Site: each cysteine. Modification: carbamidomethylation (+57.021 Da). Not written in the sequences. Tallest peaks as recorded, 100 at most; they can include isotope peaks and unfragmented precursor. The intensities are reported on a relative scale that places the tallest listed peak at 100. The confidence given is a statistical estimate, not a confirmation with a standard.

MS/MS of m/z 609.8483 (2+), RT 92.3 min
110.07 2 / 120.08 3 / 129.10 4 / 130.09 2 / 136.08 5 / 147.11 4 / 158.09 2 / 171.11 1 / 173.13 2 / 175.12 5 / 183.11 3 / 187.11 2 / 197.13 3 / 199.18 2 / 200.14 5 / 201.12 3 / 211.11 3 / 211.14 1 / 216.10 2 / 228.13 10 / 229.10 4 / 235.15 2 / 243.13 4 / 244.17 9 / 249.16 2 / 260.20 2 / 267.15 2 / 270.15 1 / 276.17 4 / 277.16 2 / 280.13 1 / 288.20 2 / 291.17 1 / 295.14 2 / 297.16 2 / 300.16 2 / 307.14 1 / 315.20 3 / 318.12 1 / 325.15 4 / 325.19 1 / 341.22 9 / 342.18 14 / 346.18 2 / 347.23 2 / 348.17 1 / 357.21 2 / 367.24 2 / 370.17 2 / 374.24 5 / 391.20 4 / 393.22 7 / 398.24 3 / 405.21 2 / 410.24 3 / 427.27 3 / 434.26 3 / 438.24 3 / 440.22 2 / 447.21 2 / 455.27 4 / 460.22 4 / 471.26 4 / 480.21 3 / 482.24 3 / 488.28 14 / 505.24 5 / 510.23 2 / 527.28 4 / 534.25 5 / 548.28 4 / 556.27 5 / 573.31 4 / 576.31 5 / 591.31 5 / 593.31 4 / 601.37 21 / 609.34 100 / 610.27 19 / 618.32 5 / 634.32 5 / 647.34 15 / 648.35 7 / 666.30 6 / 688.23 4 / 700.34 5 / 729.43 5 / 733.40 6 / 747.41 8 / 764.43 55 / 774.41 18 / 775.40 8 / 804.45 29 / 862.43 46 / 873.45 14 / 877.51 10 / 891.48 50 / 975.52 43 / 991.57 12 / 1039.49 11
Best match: LNNIYLNNLK (almost certain, 99%)
Formula: C55H91N15O16
Bonds covered: 8 of 9
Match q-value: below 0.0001
Annotated peaks:
147.11  y1 +K
260.20  y2 +L
374.24  y3 +N
488.28  y4 +N
601.37  y5 +L
764.43  y6 +Y
877.51  y7 +I
991.57  y8 +N
228.13  b2 +LN
342.18  b3 +N
455.27  b4 +I
618.32  b5 +Y
129.10  y1-H2O
130.09  y1-NH3
357.21  y3-NH3
471.26  y4-NH3
747.41  y6-NH3
211.11  b2-NH3
325.15  b3-NH3
438.24  b4-NH3
200.14  a2
427.27  a4
391.20  int. NIY
505.24  int. NNIY
136.08  imm Y
Probably co-isolated: VDISGVDVSSIK [z=2] - y3 347.23, y4 434.26, y8 804.45, y9 891.48

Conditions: The study covers Homo sapiens and Toxoplasma gondii RH. Sample conditions: strain: RH AP2XII-1 mAID / AP2XI-2 mAID; material: infected human foreskin fibroblast cells; genotype: AP2XII-1 and AP2XI-2 conditional double knockdown (auxin-inducible degron); treatment: indole-3-acetic acid (AP2 depletion); time: 48 h; medium: DMEM with 10% fetal bovine serum. The protease here was trypsin. Recorded on Q Exactive HF.